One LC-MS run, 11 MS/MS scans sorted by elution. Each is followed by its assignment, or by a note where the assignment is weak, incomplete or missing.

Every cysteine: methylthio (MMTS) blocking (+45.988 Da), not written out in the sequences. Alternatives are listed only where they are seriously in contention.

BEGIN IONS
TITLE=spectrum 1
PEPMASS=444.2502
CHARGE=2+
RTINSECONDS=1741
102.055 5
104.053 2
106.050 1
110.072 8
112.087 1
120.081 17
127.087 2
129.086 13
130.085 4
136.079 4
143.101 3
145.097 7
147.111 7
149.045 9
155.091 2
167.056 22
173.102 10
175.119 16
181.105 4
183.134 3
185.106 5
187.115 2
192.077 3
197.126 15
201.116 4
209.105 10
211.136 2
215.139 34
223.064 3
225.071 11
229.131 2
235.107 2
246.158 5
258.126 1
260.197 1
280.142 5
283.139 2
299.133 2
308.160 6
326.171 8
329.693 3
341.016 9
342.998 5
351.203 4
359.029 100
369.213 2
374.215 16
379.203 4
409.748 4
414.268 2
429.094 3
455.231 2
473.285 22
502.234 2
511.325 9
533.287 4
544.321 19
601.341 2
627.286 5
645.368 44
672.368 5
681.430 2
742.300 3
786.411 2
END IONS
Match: EITAVQAR - high
Modifications: none | Calculated mass: 886.4872 Da
Interpreted peaks:
- 645.37: y6
- 215.14: a2
- 473.29: y4
- 544.32: y5
- 175.12: y1
- 374.22: y3
- 326.17: b3-18
- 102.06: a1
- 246.16: y2
- 229.13: y2-17
- 112.09: imm R-17

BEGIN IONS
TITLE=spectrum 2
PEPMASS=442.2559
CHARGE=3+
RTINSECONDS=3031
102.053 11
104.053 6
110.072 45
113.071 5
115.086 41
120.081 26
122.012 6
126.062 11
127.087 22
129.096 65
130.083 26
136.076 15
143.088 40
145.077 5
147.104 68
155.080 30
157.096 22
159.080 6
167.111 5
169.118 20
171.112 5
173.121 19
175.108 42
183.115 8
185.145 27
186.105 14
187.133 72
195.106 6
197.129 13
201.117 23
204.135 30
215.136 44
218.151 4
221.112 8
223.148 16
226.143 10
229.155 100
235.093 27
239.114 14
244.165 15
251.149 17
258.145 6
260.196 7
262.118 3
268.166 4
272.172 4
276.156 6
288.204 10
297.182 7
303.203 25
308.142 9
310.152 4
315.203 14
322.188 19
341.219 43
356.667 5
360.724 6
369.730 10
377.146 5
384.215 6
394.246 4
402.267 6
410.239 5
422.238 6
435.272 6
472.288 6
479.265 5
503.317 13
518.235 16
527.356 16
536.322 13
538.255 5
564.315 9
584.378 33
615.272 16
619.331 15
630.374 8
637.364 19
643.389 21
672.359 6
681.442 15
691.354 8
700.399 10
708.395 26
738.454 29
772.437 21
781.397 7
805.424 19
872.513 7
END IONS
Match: TITHANALTVVGK - low
Interpreted peaks:
- 110.07: imm H
- 215.14: b2
- 204.14: y2
- 130.08: y1-17
- 303.20: y3
- 805.42: b8-17
- 503.32: y5
- 197.13: b2-18
- 691.35: b7-18
- 872.51: y9
- 402.27: y4

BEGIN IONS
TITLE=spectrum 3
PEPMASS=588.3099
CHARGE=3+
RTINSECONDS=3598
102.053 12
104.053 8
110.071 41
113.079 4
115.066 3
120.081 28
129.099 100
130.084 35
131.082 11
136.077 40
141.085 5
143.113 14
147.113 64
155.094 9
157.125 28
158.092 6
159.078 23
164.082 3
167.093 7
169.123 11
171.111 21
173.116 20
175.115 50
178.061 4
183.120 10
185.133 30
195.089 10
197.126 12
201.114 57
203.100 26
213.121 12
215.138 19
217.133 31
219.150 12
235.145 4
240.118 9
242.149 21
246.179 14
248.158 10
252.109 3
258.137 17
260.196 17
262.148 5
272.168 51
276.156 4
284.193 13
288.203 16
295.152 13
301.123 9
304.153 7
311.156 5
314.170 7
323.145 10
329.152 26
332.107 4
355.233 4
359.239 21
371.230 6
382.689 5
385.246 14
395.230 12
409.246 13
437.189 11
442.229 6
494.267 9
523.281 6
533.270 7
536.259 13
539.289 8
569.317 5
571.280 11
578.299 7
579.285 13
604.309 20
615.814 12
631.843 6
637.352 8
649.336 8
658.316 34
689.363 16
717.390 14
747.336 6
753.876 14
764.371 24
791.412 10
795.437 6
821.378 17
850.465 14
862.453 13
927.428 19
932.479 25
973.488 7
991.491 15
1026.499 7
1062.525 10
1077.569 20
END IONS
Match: TGVENGKPTHFTVFTK - very low
Interpreted peaks:
- 147.11: y1
- 110.07: imm H
- 130.08: y1-17
- 120.08: imm F
- 159.08: b2
- 1077.57: y9
- 862.45: y7-17
- 395.23: y3
- 131.08: a2
- 248.16: y2
- 539.29: y9^2+
- 631.84: y11^2+

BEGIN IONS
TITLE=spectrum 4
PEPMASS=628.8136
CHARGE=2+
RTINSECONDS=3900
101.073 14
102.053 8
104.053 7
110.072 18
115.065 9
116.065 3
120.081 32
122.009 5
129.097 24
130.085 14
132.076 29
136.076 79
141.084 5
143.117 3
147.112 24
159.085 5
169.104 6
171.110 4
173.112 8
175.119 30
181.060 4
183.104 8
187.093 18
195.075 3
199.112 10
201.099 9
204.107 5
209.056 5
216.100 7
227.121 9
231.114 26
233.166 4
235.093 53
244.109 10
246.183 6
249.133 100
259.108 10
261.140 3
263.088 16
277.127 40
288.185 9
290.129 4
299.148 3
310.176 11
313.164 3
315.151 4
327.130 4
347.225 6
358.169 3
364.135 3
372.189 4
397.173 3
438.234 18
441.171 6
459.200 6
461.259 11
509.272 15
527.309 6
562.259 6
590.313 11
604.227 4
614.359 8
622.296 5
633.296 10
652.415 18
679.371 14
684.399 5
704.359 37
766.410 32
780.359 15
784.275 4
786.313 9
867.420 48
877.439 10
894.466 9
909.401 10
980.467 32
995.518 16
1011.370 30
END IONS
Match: EFLYNENTVK - fairly high
Modifications: none | Calculated mass: 1255.6085 Da | Protein: Isoleucine--tRNA ligase, cytoplasmic (IARS, A0A8V1AAK5)
Interpreted peaks:
- 136.08: imm Y
- 867.42: y7
- 704.36: y6
- 120.08: imm F
- 147.11: y1
- 130.09: y1-17
- 590.31: y5
- 259.11: b2-18
- 102.05: a1
- 347.23: y3
- 246.18: y2
- 372.19: b3-18
Probably co-isolated: YLAEFATGNDR (2+), giving y1 175.12, y5 562.26, y6 633.30, y7 780.36, y8 909.40

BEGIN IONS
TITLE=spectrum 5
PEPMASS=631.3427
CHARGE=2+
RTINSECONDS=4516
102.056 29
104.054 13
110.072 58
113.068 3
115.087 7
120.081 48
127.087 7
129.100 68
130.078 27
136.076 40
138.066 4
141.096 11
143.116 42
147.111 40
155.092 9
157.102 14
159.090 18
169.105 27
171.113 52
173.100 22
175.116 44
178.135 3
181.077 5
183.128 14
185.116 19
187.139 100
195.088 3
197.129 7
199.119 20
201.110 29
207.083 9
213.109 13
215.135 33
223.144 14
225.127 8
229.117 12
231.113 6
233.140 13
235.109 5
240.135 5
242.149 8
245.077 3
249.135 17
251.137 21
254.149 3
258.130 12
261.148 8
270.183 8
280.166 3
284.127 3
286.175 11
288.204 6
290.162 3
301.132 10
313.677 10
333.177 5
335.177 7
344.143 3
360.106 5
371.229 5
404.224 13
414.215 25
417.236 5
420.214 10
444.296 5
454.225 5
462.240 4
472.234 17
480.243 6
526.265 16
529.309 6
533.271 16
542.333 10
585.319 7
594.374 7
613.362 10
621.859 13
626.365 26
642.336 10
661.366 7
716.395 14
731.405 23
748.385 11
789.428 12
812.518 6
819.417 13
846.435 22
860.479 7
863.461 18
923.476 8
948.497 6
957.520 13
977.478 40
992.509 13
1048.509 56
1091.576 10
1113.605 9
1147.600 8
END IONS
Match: AVVEFSSPNIAK - medium or LGLGTAYIHGMK at M+1 - very low
Different peptides fit this precursor.
Interpreted peaks (top candidate):
- 171.11: b2
- 120.08: imm F
- 143.12: a2
- 147.11: y1
- 102.06: imm E
- 846.44: y8-17
- 863.46: y8
- 716.40: y7
- 992.51: y9
- 1091.58: y10
- 542.33: y5
- 270.18: b3

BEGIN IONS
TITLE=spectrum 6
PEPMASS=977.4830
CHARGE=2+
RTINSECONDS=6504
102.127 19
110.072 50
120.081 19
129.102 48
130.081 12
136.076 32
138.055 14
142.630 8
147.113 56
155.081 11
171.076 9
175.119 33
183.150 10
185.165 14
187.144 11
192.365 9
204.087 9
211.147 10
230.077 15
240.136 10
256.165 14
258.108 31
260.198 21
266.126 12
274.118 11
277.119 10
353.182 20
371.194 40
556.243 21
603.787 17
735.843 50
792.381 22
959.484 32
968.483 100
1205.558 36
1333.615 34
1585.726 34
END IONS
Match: EQLLHQMDEVNDELLK - fairly high
Modifications: none | Calculated mass: 1952.9513 Da | Protein: Epidermal growth factor receptor kinase substrate 8-like protein 2 (EPS8L2, A0A8V0ZP51)
Interpreted peaks:
- 968.48: p-18^2+
- 147.11: y1
- 735.84: y12^2+
- 110.07: imm H
- 129.10: y1-18
- 371.19: b3
- 1205.56: y10
- 1333.62: y11
- 258.11: b2
- 792.38: y13^2+
- 260.20: y2
- 353.18: b3-18
- 603.79: b10-17^2+
- 230.08: internal ND
- 266.13: internal HQ

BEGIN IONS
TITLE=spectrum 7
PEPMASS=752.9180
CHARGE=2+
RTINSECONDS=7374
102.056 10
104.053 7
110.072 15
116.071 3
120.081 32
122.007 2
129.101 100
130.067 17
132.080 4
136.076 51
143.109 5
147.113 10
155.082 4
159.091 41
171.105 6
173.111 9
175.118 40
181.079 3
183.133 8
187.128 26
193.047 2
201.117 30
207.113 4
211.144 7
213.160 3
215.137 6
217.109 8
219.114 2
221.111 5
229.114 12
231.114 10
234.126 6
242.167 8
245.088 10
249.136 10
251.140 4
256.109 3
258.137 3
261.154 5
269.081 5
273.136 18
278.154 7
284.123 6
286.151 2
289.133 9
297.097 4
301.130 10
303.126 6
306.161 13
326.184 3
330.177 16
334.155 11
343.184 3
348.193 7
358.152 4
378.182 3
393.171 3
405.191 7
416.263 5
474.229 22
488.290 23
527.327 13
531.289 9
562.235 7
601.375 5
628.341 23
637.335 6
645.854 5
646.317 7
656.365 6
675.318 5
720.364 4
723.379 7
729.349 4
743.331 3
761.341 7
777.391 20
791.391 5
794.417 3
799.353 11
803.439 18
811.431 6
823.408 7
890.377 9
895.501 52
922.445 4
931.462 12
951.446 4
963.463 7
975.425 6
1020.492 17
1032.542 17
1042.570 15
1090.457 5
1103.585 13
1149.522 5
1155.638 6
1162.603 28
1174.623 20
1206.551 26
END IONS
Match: TLKPTCTILPLMK - medium
Interpreted peaks:
- 129.10: y1-18
- 1162.60: y10
- 488.29: y4
- 147.11: y1
- 104.05: imm M
- 278.15: y2
- 215.14: b2
- 637.34: y11-17^2+
- 601.38: y5
- 645.85: y11^2+
Probably co-isolated: NWGEGWGFVPSDR (2+), giving y1 175.12, b2 301.13, b3 358.15, y4 474.23, y6 720.36, y7 777.39, y8 963.46, y9 1020.49, y11 1206.55

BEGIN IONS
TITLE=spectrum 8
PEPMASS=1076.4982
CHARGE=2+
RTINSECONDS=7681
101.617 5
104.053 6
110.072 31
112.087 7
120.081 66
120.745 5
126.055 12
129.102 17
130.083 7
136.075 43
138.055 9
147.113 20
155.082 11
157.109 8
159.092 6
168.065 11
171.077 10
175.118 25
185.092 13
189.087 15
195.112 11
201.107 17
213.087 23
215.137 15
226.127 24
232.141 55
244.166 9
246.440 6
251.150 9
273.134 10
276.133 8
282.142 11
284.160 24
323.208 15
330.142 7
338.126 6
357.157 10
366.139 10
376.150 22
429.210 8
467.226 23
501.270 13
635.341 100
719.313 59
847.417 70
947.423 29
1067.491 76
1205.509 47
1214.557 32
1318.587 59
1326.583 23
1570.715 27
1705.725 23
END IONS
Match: ELGFSNSVIEEIDHDYER - fairly high
Modifications: none | Calculated mass: 2150.9756 Da
Interpreted peaks:
- 1067.49: p-18^2+
- 120.08: imm F
- 719.31: y5
- 1318.59: y10
- 1205.51: y9
- 136.08: imm Y
- 110.07: imm H
- 947.42: y7
- 175.12: y1
- 467.23: y3
- 215.14: a2
- 282.14: b3-18
- 429.21: b4-18
- 157.11: y1-18
- 112.09: imm R-17

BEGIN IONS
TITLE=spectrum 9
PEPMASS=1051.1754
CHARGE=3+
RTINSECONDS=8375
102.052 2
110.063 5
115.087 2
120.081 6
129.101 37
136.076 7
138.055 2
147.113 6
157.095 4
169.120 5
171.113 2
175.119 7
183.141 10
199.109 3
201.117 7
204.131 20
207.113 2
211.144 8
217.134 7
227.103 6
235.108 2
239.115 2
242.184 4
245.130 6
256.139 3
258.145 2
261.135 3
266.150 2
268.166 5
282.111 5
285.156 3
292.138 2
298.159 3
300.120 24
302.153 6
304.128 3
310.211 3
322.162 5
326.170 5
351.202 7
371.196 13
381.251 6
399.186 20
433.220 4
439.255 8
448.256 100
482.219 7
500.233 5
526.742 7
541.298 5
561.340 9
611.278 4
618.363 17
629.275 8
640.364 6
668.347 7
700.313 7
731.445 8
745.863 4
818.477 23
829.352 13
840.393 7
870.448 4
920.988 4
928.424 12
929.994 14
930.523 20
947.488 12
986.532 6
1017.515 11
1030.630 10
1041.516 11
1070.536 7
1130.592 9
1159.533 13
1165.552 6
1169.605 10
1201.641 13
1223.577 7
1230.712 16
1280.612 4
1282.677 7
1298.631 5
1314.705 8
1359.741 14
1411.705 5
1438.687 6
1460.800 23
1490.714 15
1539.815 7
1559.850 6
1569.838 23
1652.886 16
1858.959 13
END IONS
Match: YASICQQNGLVPIVEPEVLPDGDHDLQR - fairly high
Modifications: only the fixed ones | Calculated mass: 3150.5114 Da | Protein: Fructose-bisphosphate aldolase B (ALDOB, P07341)
Interpreted peaks:
- 1490.71: y13
- 840.39: y7
- 668.35: y5
- 175.12: y1
- 526.74: y9^2+
- 136.08: imm Y
- 1165.55: y10
- 326.17: y5-17^2+
- 745.86: y13^2+
- 304.13: b3-18
- 235.11: b2
- 207.11: a2
- 266.15: y4^2+

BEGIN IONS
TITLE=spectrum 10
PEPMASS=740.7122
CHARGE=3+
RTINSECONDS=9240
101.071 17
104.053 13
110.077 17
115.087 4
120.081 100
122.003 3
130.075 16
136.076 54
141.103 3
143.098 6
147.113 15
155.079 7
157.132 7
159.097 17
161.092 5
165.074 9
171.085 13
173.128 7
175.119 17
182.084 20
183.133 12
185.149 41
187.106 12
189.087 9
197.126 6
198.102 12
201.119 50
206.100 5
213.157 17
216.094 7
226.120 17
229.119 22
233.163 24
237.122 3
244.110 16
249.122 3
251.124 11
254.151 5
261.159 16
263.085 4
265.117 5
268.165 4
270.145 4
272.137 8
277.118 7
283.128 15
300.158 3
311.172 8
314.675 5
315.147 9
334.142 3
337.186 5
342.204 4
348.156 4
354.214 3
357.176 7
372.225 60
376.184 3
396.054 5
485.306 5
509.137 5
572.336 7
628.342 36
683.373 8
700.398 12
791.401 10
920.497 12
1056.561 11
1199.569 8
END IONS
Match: LFEAEAQDLFQDIQSLPQK - fairly high
Modifications: none | Calculated mass: 2219.1110 Da | Protein: EH domain containing 4 (EHD4, F1NV47)
Interpreted peaks:
- 120.08: imm F
- 372.23: y3
- 233.16: a2
- 101.07: imm Q
- 261.16: b2
- 147.11: y1
- 700.40: y6
- 1056.56: y9
- 683.37: y6-17
- 357.18: internal QDL
- 572.34: y5
- 485.31: y4
- 348.16: internal FEA
- 376.18: internal DLF
- 354.21: y3-18

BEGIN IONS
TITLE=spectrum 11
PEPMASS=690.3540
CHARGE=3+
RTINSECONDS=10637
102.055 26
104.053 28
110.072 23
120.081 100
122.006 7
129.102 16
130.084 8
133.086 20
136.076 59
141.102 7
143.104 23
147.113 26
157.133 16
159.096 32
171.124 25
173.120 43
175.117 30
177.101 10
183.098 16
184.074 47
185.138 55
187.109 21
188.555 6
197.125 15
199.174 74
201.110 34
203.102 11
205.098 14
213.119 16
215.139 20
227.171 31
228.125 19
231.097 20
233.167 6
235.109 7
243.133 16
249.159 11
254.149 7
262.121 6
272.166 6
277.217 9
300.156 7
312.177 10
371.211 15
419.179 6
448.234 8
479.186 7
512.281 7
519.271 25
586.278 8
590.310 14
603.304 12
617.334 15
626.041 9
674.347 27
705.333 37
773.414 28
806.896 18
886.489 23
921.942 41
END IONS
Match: ILTETEIDMHLVALAERD - fairly high
Modifications: none | Calculated mass: 2068.0511 Da | Protein: Proteasome subunit alpha type (PSMA6, F1NEQ6)
Interpreted peaks:
- 921.94: y16^2+
- 227.17: b2
- 773.41: y7
- 104.05: imm M
- 674.35: y6
- 102.06: imm E
- 886.49: y8
- 110.07: imm H
- 806.90: y14^2+
- 603.30: y5
- 586.28: y5-17
- 512.28: y9^2+
- 419.18: y3

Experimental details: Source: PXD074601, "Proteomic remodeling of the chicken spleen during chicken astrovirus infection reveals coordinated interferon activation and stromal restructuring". Origin (species): Gallus gallus. Recorded for this sample: strain: specific-pathogen-free White Leghorn; material: spleen; time: 4 days post-infection. The digesting enzyme was trypsin. Acquired on Q Exactive.